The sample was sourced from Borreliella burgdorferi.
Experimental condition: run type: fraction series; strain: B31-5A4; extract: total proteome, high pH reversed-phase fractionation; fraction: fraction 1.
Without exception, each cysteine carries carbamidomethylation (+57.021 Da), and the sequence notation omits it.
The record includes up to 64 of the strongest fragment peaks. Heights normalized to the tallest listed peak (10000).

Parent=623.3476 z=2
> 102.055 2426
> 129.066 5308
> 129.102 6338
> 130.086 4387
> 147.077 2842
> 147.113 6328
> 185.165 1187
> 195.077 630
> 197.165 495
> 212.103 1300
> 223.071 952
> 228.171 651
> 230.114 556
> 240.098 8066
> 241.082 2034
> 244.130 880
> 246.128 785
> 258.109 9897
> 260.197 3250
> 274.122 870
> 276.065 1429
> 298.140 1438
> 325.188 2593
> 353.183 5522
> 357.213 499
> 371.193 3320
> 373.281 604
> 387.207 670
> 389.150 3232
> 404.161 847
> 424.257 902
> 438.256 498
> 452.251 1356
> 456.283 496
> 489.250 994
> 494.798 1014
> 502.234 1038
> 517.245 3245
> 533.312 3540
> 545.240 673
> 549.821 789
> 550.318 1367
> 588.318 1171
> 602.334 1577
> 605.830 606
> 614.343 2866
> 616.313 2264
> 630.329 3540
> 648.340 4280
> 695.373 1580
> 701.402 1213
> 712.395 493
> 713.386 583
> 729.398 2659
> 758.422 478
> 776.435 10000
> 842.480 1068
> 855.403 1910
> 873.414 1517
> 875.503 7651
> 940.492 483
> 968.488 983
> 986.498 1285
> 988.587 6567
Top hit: EQLVKDCLIK [secure]
Mods: only the fixed ones; Formula: C54H96N14O17S; Bonds covered: 8 of 9
Fragment matches:
mz,ion
102.06,a1
129.10,y1-H2O
130.09,y1-NH3
147.11,y1
228.17,internal VK
230.11,a2
240.10,b2-H2O
241.08,b2-NH3
244.13,internal KD
246.13,internal CL-CO
258.11,b2
260.20,y2
274.12,internal CL
276.07,internal DC
353.18,b3-H2O
371.19,b3
373.28,y3
387.21,internal CLI
389.15,internal DCL
404.16,internal KDC
438.26,y7 2+
452.25,b4-H2O
456.28,internal LVKD
494.80,y8 2+
502.23,internal DCLI
517.25,internal KDCL
533.31,y4
549.82,y9-H2O 2+
550.32,y9-NH3 2+
614.34,precursor-H2O 2+
630.33,y5-H2O
648.34,y5
695.37,b6-H2O
713.39,b6
758.42,y6-H2O
776.44,y6
855.40,b7-H2O
873.41,b7
875.50,y7
968.49,b8-H2O
986.50,b8
988.59,y8